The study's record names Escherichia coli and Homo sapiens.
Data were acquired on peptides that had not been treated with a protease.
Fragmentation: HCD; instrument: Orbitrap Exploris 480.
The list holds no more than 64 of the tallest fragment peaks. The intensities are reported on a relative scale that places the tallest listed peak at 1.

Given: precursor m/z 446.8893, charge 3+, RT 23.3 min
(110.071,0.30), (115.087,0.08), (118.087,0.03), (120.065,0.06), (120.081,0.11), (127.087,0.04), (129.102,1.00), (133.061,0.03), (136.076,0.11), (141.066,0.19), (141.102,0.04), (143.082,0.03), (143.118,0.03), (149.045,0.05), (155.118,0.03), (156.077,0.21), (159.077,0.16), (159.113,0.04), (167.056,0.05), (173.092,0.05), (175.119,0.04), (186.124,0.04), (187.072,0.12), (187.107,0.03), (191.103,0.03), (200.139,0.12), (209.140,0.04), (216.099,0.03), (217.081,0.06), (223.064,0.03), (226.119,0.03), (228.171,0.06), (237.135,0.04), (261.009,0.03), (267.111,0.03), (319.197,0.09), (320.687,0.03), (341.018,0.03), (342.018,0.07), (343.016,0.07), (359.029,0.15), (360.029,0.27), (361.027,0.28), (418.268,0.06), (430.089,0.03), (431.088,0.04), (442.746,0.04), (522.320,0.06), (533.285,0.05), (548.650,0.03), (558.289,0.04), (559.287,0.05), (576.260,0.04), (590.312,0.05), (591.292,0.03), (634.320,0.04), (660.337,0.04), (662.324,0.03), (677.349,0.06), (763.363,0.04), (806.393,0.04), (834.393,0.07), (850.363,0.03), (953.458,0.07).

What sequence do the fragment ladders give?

With a charge of 3+, the precursor at m/z 446.8893 amounts to 1337.646 Da as a neutral molecule.

The y-ion series, read from the C-terminus, with a start of 19.018 (water plus a proton):
y1 120.065: +101.047 = T
y2 191.103: +71.038 = A
y3 319.197: +128.094 = K
y4 418.268: +99.071 = V
y5 533.285: +115.017 = D
y6 590.312: +57.027 = G
y7 677.349: +87.037 = S
y8 806.393: +129.044 = E
y9 953.458: +147.065 = F
Last y -> MH+ (whole peptide): 385.20 = an open gap

b series (read from the N-terminus; start 1.007, a proton):
b(n) 187.072: +186.065 = possibly W, or A + D, or E + G
b(n) 662.324: +475.252 = an open gap

From b 187.072, y 953.458 and the neutral mass: 199.13 = possibly A + K

These steps get as far as {186.065}{199.13}FESGDVKAT, leaving the gaps open.

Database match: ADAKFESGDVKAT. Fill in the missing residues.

Gap 186.065 -> AD (186.064)
Gap 199.13 -> AK (199.132)
Total: 1337.646 Da calculated, 1337.646 Da from the precursor.

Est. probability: 0.99
Peak annotations: 120.065: y1, 120.081: Imm-F, 159.077: a2, 173.092: y2-H2O, 187.072: b2, 191.103: y2, 319.197: y3, 418.268: y4, 533.285: y5, 590.312: y6, 634.320: y12 2+, 662.324: b6, 677.349: y7, 806.393: y8, 953.458: y9